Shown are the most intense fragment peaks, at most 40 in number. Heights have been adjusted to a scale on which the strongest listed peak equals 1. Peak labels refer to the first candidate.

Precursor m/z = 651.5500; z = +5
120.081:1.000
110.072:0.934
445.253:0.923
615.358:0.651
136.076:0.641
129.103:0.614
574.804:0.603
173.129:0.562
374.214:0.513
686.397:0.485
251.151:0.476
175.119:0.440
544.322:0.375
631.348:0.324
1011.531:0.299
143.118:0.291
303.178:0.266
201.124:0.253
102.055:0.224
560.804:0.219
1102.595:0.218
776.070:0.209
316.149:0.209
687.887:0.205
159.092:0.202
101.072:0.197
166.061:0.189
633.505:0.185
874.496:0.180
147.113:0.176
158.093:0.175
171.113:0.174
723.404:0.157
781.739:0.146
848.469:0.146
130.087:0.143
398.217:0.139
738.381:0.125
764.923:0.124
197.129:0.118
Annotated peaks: 175.119 [y1 +R], 303.178 [y3 +GA], 374.214 [y4 +A], 445.253 [y5 +A], 544.322 [y6 +V], 615.358 [y7 +A], 686.397 [y8 +A], 251.151 [b2 +IH], 398.217 [b3 +F], 574.804 [b9++], 631.348 [b10++ +I], 687.887 [b11++ +L], 723.404 [b12++ +A], 776.070 [b20+++], 158.093 [y1-NH3], 738.381 [y15-NH3++], 764.923 [b13-H2O++], 143.118 [internal AV-CO], 171.113 [internal AV], 173.129 [internal TV-CO], 201.124 [internal TV], 316.149 [internal TVD], 101.072 [immonium Q], 110.072 [immonium H], 120.081 [immonium F], 136.076 [immonium Y], 159.092 [immonium W]
Putative IDs: {"IHFHTLVYHILATVDGHWANQLAAVAAGAR as its M+1 isotope": "fairly high"}
Modified residues: none
Backbone bonds with an ion: 14 of 29
Organism: Homo sapiens
Measured neutral mass: 3252.714 Da (M+1 peak)
Order taken from the database: I1-H2, H4-H9, T13-N20, Q21-L22, G28-A29

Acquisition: The sample material stems from Homo sapiens. Conditions of this sample: material: peripheral blood mononuclear cells; treatment: inflammatory stimulation; extract: cytoplasmic protein fraction; method: Q Exactive, shotgun LC-MS/MS. Protein cleavage by trypsin. How were the ions fragmented? By HCD.